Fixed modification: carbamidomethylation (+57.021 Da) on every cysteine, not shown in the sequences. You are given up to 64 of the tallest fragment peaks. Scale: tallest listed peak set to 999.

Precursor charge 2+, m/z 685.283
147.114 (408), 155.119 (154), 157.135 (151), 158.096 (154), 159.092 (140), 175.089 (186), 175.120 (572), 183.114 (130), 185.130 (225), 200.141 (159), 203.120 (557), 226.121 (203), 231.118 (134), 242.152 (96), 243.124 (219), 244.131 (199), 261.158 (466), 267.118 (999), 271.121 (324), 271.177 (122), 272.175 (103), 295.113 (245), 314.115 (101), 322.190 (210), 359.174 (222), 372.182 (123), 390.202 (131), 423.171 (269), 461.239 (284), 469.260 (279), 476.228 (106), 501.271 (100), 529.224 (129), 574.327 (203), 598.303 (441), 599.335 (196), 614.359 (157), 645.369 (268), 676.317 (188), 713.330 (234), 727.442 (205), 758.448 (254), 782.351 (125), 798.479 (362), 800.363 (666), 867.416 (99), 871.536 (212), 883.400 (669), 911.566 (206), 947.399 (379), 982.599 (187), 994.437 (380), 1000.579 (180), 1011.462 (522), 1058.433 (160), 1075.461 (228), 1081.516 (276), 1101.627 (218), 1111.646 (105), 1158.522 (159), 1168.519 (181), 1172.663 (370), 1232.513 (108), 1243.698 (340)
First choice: M[Oxidation]FQM[Oxidation]SDEFFR
Probability correct: 0.99
Mods: oxidation on M1 and oxidation on M4; Chemical formula: C60H84N14O19S2; Share of listed intensity explained: 40%; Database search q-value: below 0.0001; Taxon: Bombyx mori; Observed mass: 1368.551 Da
Peak assignments:
147.114 408 ?
155.119 154 ?
157.135 151 ?
158.096 154 y(1)-NH3+
159.092 140 ?
175.089 186 ?
175.120 572 y(1)+
183.114 130 ?
185.130 225 ?
200.141 159 ?
203.120 557 ?
226.121 203 ?
231.118 134 ?
242.152 96 ?
243.124 219 ?
244.131 199 ?
261.158 466 ?
267.118 999 a(2)+
271.121 324 ?
271.177 122 ?
272.175 103 ?
295.113 245 b(2)+
314.115 101 ?
322.190 210 y(2)+
359.174 222 b(3)-CH4SO+
372.182 123 ?
390.202 131 ?
423.171 269 b(3)+
461.239 284 ?
469.260 279 y(3)+
476.228 106 ?
501.271 100 ?
529.224 129 y(8)-H2O++
574.327 203 ?
598.303 441 y(4)+
599.335 196 ?
614.359 157 ?
645.369 268 ?
676.317 188 ?
713.330 234 y(5)+
727.442 205 ?
758.448 254 ?
782.351 125 y(6)-H2O+
798.479 362 ?
800.363 666 y(6)+
867.416 99 ?
871.536 212 ?
883.400 669 y(7)-CH4SO+
911.566 206 ?
947.399 379 y(7)+
982.599 187 ?
994.437 380 ?
1000.579 180 ?
1011.462 522 y(8)-CH4SO+
1058.433 160 y(8)-NH3+
1075.461 228 y(8)+
1081.516 276 ?
1101.627 218 ?
1111.646 105 ?
1158.522 159 ?
1168.519 181 ?
1172.663 370 ?
1232.513 108 ?
1243.698 340 ?

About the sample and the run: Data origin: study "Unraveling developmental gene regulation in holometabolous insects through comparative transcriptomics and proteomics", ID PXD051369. The sample material stems from Bombyx mori. Sample conditions: material: whole animal; time: egg, freshly laid (white); stage: egg. Proteins were digested with trypsin. Acquisition: HCD on Orbitrap Exploris 480.